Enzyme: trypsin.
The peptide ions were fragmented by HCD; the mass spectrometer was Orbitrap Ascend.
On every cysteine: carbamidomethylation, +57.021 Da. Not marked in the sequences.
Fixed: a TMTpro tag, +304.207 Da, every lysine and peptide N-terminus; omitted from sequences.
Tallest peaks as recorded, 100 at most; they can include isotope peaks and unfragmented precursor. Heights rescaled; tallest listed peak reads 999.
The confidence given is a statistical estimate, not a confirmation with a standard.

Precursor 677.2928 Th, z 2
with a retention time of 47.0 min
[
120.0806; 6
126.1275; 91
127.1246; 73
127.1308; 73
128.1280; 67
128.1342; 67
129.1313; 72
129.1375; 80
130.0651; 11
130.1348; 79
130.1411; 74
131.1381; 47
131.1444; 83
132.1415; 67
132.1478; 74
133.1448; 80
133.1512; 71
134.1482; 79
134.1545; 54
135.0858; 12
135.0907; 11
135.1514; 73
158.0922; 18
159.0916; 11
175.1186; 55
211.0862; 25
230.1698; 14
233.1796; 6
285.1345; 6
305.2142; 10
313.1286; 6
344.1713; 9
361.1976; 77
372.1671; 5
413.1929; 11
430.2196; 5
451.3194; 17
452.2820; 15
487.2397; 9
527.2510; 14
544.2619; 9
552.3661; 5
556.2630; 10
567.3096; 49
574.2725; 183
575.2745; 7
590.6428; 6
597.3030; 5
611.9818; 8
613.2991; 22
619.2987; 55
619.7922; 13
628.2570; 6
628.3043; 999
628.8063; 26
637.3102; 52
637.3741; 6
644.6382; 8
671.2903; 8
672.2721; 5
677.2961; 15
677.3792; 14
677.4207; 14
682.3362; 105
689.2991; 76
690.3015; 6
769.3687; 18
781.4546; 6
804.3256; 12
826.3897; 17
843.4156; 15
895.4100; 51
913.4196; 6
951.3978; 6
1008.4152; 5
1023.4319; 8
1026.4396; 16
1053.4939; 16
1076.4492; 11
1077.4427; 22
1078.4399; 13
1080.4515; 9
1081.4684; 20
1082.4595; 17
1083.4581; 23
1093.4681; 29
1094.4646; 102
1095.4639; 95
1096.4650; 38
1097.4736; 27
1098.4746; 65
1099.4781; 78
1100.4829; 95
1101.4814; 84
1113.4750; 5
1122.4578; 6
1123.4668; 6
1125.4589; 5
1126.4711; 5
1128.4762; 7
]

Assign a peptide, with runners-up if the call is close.
FDDSGS[Phospho]WR
Match confidence: firm

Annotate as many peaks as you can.
immonium F: 120.0806
tag reporter: 126.1275
tag reporter: 127.1246
tag reporter: 127.1308
tag reporter: 128.1280
tag reporter: 128.1342
tag reporter: 129.1313
tag reporter: 129.1375
tag reporter: 130.1348
tag reporter: 130.1411
tag reporter: 131.1381
tag reporter: 131.1444
tag reporter: 132.1415
tag reporter: 132.1478
tag reporter: 133.1448
tag reporter: 133.1512
tag reporter: 134.1482
tag reporter: 134.1545
tag reporter: 135.1514
y1-NH3: 158.0922
immonium W: 159.0916
y1: 175.1186
intact tag: 305.2142
y2-NH3: 344.1713
y2: 361.1976
y3-H3PO4: 430.2196
b1: 452.2820
y4-H3PO4: 487.2397
b2: 567.3096
y5-H3PO4: 574.2725
y5-H3PO4 iso1: 575.2745
parent-H3PO4²⁺: 628.3043
parent-H3PO4²⁺ iso1: 628.8063
parent²⁺: 677.2961
b3: 682.3362
y6-H3PO4: 689.2991
y6-H3PO4 iso1: 690.3015
b4: 769.3687
y7-H3PO4: 804.3256
b5: 826.3897
b6-H3PO4: 895.4100

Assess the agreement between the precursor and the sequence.
Theory gives m/z 677.2934; the error is then -0.9 ppm.

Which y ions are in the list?
y1 and y2.

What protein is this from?
Dystonin (DST, Q03001), residues 2548 to 2555.